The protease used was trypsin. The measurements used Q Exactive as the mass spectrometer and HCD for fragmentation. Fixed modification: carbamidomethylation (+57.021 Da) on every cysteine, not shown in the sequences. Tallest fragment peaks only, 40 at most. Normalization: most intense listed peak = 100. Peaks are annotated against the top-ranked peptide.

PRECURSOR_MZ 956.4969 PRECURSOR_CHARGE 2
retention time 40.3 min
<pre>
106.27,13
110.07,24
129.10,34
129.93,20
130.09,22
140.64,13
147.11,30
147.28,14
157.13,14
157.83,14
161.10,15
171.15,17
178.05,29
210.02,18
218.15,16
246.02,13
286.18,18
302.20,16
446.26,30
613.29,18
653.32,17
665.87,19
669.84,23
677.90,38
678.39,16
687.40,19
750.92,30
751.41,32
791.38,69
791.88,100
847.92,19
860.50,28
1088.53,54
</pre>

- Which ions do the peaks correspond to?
  147.11: y1
218.15: y2
446.26: y4
687.40: y6
286.18: b3
1088.53: b9
613.29: b10²⁺
669.84: b11²⁺
791.38: b13²⁺
847.92: b14²⁺
129.10: y1-H2O
130.09: y1-NH3
171.15: a2
110.07: imm. H
791.88: b13²⁺ isotope

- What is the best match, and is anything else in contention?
  VVSPERYEQHLQDLAK
Posterior probability: 99%